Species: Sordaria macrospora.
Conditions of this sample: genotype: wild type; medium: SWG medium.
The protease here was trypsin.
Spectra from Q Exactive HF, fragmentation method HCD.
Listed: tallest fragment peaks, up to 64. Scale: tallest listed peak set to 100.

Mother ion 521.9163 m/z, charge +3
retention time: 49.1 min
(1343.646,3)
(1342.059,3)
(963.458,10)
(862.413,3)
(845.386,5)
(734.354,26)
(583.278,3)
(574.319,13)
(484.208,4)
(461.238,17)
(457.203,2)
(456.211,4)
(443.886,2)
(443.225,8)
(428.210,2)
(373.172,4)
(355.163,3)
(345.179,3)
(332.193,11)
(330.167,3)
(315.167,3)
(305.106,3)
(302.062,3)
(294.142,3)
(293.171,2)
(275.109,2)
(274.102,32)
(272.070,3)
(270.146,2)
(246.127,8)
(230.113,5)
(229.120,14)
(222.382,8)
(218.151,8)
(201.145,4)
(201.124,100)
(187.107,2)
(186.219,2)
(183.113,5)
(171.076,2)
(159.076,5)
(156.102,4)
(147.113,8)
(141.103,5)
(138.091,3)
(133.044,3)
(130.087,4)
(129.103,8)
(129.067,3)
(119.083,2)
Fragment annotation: 147.11 [y1] | 218.15 [y2] | 332.19 [y3] | 461.24 [y4] | 574.32 [y5] | 734.35 [y6] | 862.41 [y7] | 963.46 [y8] | 229.12 [b2] | 330.17 [b3] | 129.10 [y1-H2O] | 130.09 [y1-NH3] | 315.17 [y3-NH3] | 443.23 [y4-H2O] | 845.39 [y7-NH3] | 484.21 [b5-H2O] | 583.28 [b6-H2O] | 201.12 [a2] | 159.08 [int TG] | 230.11 [int TQ] | 274.10 [int TGD] | 373.17 [int TGDV] | 133.04 [immonium C(cam)]
Possible sequences:
1. DLTGDVTQC[+57.0215]IENAK [99%]
Precursor mass error: +1.6 ppm
Share of listed intensity explained: 77%
Bonds covered: 10 of 13
Organism: Sordaria macrospora
Order not fixed by the main ion series: D1-L2, G4-V6